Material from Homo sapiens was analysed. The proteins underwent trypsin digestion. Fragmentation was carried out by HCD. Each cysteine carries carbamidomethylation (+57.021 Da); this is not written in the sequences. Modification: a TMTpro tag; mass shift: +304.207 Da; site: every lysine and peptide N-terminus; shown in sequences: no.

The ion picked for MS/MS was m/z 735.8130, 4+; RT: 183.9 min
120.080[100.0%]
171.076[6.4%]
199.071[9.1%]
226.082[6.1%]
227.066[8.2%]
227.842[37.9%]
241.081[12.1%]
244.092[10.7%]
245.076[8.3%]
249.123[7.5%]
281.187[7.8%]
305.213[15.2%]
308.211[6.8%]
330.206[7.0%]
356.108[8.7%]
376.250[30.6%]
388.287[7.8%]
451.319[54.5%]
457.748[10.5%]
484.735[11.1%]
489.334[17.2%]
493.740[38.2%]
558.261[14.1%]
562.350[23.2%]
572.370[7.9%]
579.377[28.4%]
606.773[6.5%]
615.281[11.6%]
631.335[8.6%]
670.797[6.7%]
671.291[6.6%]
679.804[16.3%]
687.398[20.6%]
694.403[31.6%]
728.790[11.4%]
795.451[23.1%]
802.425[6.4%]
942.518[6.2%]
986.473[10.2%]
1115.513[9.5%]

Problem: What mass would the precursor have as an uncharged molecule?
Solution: 2939.223 Da = 4 × (m/z − 1.00728).

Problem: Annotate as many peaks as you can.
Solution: y1 +K 451.319, y2 +Q 579.377, y3 +D 694.403, y4 +T 795.451, y5 +F 942.518, b1 +A 376.250, b2 +L 489.334, y2-NH3 562.350, b3-H3PO4 572.370, b4-H3PO4 687.398, b5-H3PO4 802.425, int(EN-H2O) 226.082, int(DE-H2O) 227.066, int(EN) 244.092, int(DE) 245.076, int(FT) 249.123, F immonium 120.080, intact tag 305.213

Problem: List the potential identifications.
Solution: ALT(+79.97)DDS(+79.97)DENEEEDAFTDQK (confidence 0.99)

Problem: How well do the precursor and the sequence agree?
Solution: Referenced to the computed m/z of 735.8106, the error is +3.3 ppm.